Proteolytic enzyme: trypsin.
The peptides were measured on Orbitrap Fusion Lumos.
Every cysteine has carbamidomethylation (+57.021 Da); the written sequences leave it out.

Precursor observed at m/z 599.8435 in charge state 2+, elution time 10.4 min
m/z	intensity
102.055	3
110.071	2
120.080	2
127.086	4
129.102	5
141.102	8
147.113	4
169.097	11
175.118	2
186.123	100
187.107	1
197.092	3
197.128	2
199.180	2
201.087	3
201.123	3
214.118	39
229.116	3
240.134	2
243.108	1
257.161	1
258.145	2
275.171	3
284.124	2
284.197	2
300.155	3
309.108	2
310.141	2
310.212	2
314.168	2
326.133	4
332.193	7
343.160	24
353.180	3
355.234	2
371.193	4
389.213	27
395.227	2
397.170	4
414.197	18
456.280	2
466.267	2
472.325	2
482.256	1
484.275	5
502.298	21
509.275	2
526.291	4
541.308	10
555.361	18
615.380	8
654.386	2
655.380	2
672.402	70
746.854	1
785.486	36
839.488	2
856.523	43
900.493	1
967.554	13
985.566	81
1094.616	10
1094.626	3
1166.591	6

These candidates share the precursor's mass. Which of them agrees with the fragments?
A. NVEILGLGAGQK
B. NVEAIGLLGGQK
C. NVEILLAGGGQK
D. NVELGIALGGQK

(B)
b and y ions that find a matching peak: 7 for A, 13 for B, 8 for C and 9 for D.

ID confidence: 0.99
Fragment assignments: y1 at 147.113, y2 at 275.171, y3 at 332.193, y4 at 389.213, y5 at 502.298, y6 at 615.380, y7 at 672.402, y8 at 785.486, y9 at 856.523, y10 at 985.566, b2 at 214.118, b3 at 343.160, b4 at 414.197, y1-H2O at 129.102, y2-H2O at 257.161, y2-NH3 at 258.145, y7-NH3 at 655.380, y10-H2O at 967.554, b2-NH3 at 197.092, b3-NH3 at 326.133, b4-NH3 at 397.170, b5-H2O at 509.275, a2 at 186.123, int EA at 201.087, int VE-CO at 201.123, int VE at 229.116, int GGQ at 243.108, int IGL at 284.197, int VEA at 300.155, int EAI at 314.168, int AIGL at 355.234, int EAIG at 371.193, immonium E at 102.055